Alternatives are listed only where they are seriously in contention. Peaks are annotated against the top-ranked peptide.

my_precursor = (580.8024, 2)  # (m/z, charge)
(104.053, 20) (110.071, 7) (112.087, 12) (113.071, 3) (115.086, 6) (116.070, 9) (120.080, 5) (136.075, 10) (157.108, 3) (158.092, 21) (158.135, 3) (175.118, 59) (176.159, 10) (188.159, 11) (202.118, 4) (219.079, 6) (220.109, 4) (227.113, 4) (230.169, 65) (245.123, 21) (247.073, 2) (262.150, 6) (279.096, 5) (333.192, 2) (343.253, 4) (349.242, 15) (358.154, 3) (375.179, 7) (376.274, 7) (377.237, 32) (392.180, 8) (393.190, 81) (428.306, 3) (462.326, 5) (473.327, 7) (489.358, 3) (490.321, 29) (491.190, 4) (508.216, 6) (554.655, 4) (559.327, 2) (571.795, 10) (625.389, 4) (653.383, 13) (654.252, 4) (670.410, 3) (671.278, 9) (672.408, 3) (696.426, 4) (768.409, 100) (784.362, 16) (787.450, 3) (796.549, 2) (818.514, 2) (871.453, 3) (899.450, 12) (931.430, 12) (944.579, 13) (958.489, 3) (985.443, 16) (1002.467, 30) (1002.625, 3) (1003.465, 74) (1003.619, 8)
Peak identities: y1 = 175.118 | y2 = 262.150 | y3 = 393.190 | y4 = 508.216 | y5 = 671.278 | y6 = 784.362 | b1 = 377.237 | b2 = 490.321 | b3 = 653.383 | b4 = 768.409 | b5 = 899.450 | y1-H2O = 157.108 | y1-NH3 = 158.092 | y2-NH3 = 245.123 | y3-H2O = 375.179 | y4-NH3 = 491.190 | y5-NH3 = 654.252 | a1 = 349.242 | a2 = 462.326 | a3 = 625.389 | a5 = 871.453 | prec-H2O 2+ = 571.795 | MS internal = 219.079 | DM internal = 247.073 | YD internal = 279.096 | LYD internal = 392.180 | immonium M = 104.053 | immonium R-NH3 = 112.087 | immonium F = 120.080 | immonium Y = 136.075 | tag ion = 230.169
Call: [TMT6plex]-FLYDMSR (99%)
PTMs: a TMT 6/10/11-plex tag on the N-terminus
Molecular formula: C50[13C]4H82N11[15N]O14S
Precursor error: +0.3 ppm
Explained intensity: 68%
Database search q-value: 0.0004
Order taken from the database: none

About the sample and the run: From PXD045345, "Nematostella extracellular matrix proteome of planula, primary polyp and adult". The origin of the sample is Nematostella vectensis. Experimental condition: material: decellularized mesoglea (extracellular matrix). The peptides come from proteins digested with trypsin. Instrument for these spectra: Q Exactive.